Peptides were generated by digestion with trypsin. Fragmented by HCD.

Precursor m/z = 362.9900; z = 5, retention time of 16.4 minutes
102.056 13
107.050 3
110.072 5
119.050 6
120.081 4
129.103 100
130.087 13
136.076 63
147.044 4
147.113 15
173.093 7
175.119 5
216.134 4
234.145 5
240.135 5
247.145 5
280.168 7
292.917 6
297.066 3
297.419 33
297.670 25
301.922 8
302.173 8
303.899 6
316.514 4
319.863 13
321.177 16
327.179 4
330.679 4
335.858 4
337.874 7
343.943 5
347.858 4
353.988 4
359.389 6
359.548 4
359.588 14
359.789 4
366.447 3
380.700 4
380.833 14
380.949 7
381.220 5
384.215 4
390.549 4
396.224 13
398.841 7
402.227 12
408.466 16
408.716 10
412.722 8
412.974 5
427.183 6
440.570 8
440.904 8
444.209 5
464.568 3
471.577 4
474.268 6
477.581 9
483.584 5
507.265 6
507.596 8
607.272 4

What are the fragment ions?
147.113: y1, 234.145: y2, 321.177: y3, 474.268: y8++, 316.514: y8+++, 402.227: y10+++, 440.570: y11+++, 483.584: y12+++, 507.265: y13+++, 607.272: b5, 464.568: b11+++, 129.103: y1-H2O, 130.087: y1-NH3, 216.134: y2-H2O, 359.389: p-H2O^5, 359.588: p-NH3^5, 444.209: internal-KAED, 102.056: imm(E), 136.076: imm(Y), 359.789: p-NH3^5 isotope, 440.904: y11+++ isotope, 507.596: y13+++ isotope

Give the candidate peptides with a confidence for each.
- YKAEDEKQRDKVSSK: good

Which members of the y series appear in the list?
y1, y2, y3, y8, y10, y11, y12 and y13.

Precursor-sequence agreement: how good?
The error is -4.7 ppm relative to the theoretical m/z of 362.9917.

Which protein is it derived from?
Heat shock cognate 71 kDa protein (HSPA8, P11142), residues 525 to 539.